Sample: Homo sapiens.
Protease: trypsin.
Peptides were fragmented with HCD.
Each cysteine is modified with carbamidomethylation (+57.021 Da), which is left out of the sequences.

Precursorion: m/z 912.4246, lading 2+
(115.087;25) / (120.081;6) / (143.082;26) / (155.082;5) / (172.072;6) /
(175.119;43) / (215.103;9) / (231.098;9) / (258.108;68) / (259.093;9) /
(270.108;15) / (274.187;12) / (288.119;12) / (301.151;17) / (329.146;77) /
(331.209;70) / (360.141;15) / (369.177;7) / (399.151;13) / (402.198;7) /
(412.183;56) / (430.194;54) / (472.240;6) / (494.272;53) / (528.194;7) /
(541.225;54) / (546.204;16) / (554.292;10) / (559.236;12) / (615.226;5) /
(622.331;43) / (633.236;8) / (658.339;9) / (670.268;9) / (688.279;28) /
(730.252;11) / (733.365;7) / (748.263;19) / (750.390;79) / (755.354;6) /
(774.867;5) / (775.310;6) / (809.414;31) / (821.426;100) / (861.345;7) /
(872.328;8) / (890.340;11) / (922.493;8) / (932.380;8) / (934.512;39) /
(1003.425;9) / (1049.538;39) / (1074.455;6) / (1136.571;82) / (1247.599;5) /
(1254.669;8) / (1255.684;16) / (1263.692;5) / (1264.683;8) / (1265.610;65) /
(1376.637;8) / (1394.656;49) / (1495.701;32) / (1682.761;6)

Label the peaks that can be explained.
{"y1": 175.12, "y2": 274.19, "y3": 331.21, "y4": 494.27, "y5": 622.33, "y6": 750.39, "y7": 821.43, "y8": 934.51, "y9": 1049.54, "y10": 1136.57, "y11": 1265.61, "y12": 1394.66, "y13": 1495.70, "b1": 143.08, "b2": 258.11, "b3": 329.15, "b4": 430.19, "b5": 559.24, "b6": 688.28, "b7": 775.31, "b8": 890.34, "b9": 1003.43, "b10": 1074.46, "y6-NH3": 733.37, "y11-H2O": 1247.60, "y12-H2O": 1376.64, "y14-H2O^2": 774.87, "b4-H2O": 412.18, "b5-H2O": 541.23, "b6-H2O": 670.27, "b8-H2O": 872.33, "a1": 115.09, "a3": 301.15, "a4": 402.20, "int. TE": 231.10, "int. EE": 259.09, "int. DAT-H2O": 270.11, "int. DAT": 288.12, "int. TEE": 360.14}

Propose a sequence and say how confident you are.
(+43.01)-VDATEESDLAQQYGVR, probability 0.99

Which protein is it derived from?
Protein disulfide-isomerase (P4HB, P07237), residues 82 to 97.

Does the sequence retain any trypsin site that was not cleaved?
No, none.

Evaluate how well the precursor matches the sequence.
By calculation the m/z is 912.4239, which means an error of +0.7 ppm.